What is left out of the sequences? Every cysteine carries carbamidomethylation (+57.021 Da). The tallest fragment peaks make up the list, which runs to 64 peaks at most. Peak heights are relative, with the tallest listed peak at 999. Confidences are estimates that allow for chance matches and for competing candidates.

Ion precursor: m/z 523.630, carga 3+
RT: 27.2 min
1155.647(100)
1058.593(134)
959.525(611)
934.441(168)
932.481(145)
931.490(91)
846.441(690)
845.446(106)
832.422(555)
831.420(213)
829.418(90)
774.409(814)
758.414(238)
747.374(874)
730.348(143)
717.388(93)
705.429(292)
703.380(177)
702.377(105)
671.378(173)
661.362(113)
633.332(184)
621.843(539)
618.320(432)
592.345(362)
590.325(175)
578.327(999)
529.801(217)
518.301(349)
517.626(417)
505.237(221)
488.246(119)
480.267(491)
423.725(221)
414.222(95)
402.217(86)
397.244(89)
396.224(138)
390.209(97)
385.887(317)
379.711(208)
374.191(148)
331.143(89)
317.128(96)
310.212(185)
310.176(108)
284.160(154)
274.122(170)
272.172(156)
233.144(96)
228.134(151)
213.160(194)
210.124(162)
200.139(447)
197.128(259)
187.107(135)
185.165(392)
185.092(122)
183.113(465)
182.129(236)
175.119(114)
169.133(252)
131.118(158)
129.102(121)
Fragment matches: 169.13 (internal-PV-CO); 175.12 (y1); 185.09 (internal-SP); 185.17 (internal-VL-CO); 187.11 (internal-VS); 197.13 (internal-PV); 200.14 (a2); 210.12 (b2-H2O); 213.16 (internal-VL); 228.13 (b2); 284.16 (internal-VSP); 310.18 (b3-NH3); 310.21 (internal-PVL); 374.19 (y6²⁺); 390.21 (y3); 396.22 (b4-H2O); 397.24 (internal-SPVL); 423.73 (y7²⁺); 480.27 (y8²⁺); 517.63 (precursor-H2O³⁺); 518.30 (y4); 529.80 (y9²⁺); 578.33 (y10²⁺); 592.35 (b6-H2O); 621.84 (y11²⁺); 633.33 (y5); 671.38 (y12²⁺); 705.43 (b7-H2O); 730.35 (y6-NH3); 747.37 (y6); 829.42 (y7-NH3); 846.44 (y7); 959.53 (y8); 1058.59 (y9); 1155.65 (y10)
Best candidate: QVVSPVLVNDKNTR - 99%
Molecular formula: C67H117N21O22 | Calculated mass: 1567.8682 Da | Explained intensity: 62% | Protein: Phosphoribosylformylglycinamidine synthase (purL, A0A2G8IAN7) | Species: Prevotella intermedia | Stretches of unproven order: Q1-V2, N12-T13
Likely also present: LCGVLSGGER (2+), giving 274.12 (b2); 331.14 (b3); 505.24 (y5); 618.32 (y6); 717.39 (y7); 774.41 (y8); 934.44 (y9)

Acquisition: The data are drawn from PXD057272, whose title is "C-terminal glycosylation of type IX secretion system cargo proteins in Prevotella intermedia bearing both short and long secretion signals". The analysed material came from Prevotella intermedia ATCC 25611 = DSM 20706. Sample details: strain: ATCC 25611; medium: brain-heart infusion and tryptic soy broth with hemin, vitamin K and cysteine; time: 24 h growth. Cleaved with trypsin. Recorded on Orbitrap Fusion Lumos.